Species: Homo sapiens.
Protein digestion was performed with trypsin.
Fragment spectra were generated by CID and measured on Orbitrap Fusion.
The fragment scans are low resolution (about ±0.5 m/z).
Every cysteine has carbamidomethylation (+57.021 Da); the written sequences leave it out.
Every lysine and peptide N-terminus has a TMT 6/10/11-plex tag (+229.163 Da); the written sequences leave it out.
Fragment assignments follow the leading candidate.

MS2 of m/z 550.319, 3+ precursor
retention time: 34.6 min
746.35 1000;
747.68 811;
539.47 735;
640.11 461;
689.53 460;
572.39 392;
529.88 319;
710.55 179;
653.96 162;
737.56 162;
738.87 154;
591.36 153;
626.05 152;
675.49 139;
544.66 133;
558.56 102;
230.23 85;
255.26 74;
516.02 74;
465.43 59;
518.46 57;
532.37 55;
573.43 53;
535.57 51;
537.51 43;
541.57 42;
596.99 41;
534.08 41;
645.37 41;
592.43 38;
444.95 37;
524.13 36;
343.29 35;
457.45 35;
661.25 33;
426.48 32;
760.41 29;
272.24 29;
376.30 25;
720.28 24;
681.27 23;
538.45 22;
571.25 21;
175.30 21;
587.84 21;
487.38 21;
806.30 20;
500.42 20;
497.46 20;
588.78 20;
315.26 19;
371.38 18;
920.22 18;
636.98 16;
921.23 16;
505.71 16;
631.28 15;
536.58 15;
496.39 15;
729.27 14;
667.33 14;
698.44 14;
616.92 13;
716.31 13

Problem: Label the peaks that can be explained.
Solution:
y1: 175.30
y2: 272.24
b1: 343.29
b2: 457.45
b4++: 465.43
b5++: 529.88
y7++: 539.47
precursor-H2O+++: 544.66
b6++: 558.56
b3: 572.39
b3 isotope: 573.43
y5: 591.36
y5 isotope: 592.43
y8++: 596.99
b7++: 640.11
y9++: 653.96
b8++: 689.53
y6: 720.28

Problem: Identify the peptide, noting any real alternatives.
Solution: LNDKEGYVPR
Chance of being right: 0.99

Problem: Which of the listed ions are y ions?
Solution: y1, y2, y5, y6, y7, y8 and y9.